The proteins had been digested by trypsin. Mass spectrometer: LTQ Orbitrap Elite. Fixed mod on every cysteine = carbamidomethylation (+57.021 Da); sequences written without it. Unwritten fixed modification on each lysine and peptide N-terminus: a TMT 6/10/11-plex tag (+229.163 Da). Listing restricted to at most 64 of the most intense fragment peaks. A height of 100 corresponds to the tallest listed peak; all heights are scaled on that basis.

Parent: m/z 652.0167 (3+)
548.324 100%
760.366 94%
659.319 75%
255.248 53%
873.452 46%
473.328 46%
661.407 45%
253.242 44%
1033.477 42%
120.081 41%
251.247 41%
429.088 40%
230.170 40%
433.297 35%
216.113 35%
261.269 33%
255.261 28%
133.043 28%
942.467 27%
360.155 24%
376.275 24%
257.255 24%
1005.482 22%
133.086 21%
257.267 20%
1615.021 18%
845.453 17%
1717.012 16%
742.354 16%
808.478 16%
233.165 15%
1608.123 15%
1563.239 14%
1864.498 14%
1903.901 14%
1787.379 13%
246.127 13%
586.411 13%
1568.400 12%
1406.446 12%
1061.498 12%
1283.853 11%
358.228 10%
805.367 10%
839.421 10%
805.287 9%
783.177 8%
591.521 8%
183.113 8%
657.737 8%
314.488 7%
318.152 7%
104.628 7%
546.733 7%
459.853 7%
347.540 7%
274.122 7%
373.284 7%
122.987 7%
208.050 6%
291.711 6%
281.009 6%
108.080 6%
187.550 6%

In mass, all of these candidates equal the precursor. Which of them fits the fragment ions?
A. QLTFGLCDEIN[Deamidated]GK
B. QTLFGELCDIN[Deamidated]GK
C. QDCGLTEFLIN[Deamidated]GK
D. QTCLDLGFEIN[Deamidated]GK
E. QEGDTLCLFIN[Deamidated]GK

E, QEGDTLCLFIN[Deamidated]GK.

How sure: confident, 99%
Matched peaks:
y1 376.28
y2 433.30
y3 548.32
y4 661.41
y5 808.48
b1 358.23
b4 659.32
b5 760.37
b6 873.45
b7 1033.48
b5-H2O 742.35
a6 845.45
a7 1005.48
immonium F 120.08
immonium C(cam) 133.04
cleaved tag 230.17